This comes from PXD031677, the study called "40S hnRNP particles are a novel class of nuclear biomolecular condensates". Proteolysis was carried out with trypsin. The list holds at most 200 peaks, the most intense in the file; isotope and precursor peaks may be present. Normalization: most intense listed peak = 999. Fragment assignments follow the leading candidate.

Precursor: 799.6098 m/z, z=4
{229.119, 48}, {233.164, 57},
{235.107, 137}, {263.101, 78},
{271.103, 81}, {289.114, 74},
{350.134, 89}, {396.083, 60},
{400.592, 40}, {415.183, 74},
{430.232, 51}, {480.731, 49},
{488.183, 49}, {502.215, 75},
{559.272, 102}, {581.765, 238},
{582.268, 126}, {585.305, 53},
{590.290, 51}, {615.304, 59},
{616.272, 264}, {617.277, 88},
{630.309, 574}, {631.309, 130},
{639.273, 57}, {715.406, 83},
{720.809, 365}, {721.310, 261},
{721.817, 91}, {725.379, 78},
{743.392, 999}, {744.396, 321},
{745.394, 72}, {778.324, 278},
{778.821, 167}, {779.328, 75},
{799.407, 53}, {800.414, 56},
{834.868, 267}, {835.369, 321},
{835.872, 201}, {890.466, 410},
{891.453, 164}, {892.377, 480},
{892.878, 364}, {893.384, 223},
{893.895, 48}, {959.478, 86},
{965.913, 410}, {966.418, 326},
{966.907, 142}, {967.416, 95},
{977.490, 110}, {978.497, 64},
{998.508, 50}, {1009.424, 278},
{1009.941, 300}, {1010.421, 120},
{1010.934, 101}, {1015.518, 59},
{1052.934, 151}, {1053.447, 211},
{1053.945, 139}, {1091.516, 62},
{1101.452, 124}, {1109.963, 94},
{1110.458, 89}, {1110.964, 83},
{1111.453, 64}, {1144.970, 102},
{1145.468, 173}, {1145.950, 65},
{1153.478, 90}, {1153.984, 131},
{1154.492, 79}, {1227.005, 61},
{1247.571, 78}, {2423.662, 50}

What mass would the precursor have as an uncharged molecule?
It is 3194.410 Da, since (m/z − 1.00728) × 4 gives that value.

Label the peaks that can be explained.
int(VE) 229.12
int(FS) 235.11
int(FD) 263.10
int(SNS-18) 271.10
int(SNS) 289.11
int(SFD) 350.13
int(DVEA) 415.18
b4 430.23
b9-17^2 480.73
b5 559.27
y8^2 581.77
y8^2 isotope 582.27
y4 616.27
y4 isotope 617.28
b6 630.31
b6 isotope 631.31
y9^2 639.27
y10^2 720.81
y10^2 isotope 721.31
y10^2 2nd isotope 721.82
b7-18 725.38
b7 743.39
b7 isotope 744.40
b7 2nd isotope 745.39
y11^2 778.32
y11^2 isotope 778.82
y11^2 2nd isotope 779.33
y12^2 834.87
y12^2 isotope 835.37
y12^2 2nd isotope 835.87
b8 890.47
y13^2 892.38
y13^2 isotope 892.88
y13^2 2nd isotope 893.38
b9-18 959.48
y14^2 965.91
y14^2 isotope 966.42
b9 977.49
b9 isotope 978.50
y15^2 1009.42
y16^2 1052.93
b10 1091.52
y17-17^2 1101.45
y17^2 1109.96
y17^2 isotope 1110.46
y17^2 2nd isotope 1110.96
y18-17^2 1144.97
y18-17^2 isotope 1145.47
y18^2 1153.48
y18^2 isotope 1153.98
y18^2 2nd isotope 1154.49
y19^2 1227.01
b12-18 1247.57

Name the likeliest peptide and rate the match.
1) KSDVEAIFSNSSFDLDYDFQRDYYDR, 99%

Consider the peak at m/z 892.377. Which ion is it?
Peak m/z 892.377 -> y13^2: the last 13 residues (DLDYDFQRDYYDR), charge 2+.

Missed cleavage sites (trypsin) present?
2 found, after K1 and R21.